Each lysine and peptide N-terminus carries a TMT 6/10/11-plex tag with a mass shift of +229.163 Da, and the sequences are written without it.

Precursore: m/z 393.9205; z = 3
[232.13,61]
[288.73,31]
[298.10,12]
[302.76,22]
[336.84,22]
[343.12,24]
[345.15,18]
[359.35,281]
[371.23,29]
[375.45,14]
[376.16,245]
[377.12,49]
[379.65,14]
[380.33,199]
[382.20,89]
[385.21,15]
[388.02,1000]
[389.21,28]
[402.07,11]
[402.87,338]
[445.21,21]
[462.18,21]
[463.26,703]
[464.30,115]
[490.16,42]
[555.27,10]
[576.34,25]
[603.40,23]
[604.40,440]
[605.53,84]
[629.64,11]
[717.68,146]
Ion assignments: y1 (376.16), y2 (463.26), y2++ (232.13), b2 (490.16), b3 (603.40), b5++ (359.35), b6++ (402.87), y2-H2O (445.21), y5-H2O++ (336.84), a2 (462.18), precursor-H2O+++ (388.02), y2 isotope (464.30)
Candidate: FLLGGSK
Probability correct: 95%
PTMs: only the fixed ones; Chemical formula: C50[13C]8H96N10[15N]2O13; Calculated mass: 1178.7429 Da; Matched intensity: 69%; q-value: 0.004; Observed mass: 1178.740 Da; Residues whose order the peaks leave open: F1-L2

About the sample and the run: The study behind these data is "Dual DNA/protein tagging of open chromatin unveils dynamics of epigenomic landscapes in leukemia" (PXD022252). organism=Homo sapiens. The study introduces iDAPT, a combined transposase/peroxidase method that tags DNA and proteins at accessible chromatin, and uses iDAPT-MS to identify proteins bound to open chromatin. It was applied to human leukemia cell lines, including granulocytic differentiation of acute promyelocytic leukemia cells. Conditions are multiplexed by TMT labelling within each run. Recorded for this sample: material: nuclear lysate; extract: streptavidin enrichment of biotin-tagged chromatin proteins. Digestion: trypsin. Peptides were fragmented with CID and the spectra were recorded on LTQ Orbitrap. Fragments were measured at unit resolution, so match them within 0.5 m/z.